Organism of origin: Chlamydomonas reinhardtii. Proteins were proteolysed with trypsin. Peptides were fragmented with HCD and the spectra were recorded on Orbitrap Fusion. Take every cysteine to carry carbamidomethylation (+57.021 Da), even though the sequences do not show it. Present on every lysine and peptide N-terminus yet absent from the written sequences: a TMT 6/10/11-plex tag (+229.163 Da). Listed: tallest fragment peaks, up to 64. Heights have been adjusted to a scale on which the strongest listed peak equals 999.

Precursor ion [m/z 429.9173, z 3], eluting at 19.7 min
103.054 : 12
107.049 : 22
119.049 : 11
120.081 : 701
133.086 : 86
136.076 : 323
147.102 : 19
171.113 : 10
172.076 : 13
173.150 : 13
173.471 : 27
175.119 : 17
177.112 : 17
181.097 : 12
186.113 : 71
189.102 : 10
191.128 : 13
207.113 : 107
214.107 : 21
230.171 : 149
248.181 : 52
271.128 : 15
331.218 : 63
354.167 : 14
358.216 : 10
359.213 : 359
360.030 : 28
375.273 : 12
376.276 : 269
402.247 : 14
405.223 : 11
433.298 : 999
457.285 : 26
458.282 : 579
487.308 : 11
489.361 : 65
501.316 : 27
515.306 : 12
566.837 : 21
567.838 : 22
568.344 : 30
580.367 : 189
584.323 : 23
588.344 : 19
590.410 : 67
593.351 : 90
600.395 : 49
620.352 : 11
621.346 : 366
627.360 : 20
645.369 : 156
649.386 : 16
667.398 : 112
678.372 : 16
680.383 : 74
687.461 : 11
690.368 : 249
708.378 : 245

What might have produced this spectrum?
EVYSFGK
Confidence: near certain, 99%

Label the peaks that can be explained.
- imm F, 120.08
- imm Y, 136.08
- intact tag, 230.17
- a1, 331.22
- b1, 359.21
- y1, 376.28
- y2, 433.30
- b2, 458.28
- y3, 580.37
- a3, 593.35
- b3, 621.35
- y4-18, 649.39
- y4, 667.40
- a4, 680.38
- b4-18, 690.37
- b4, 708.38

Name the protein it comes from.
Apple domain-containing protein (CHLRE_02g145950v5, A0A2K3E3Q2), residues 383 to 389.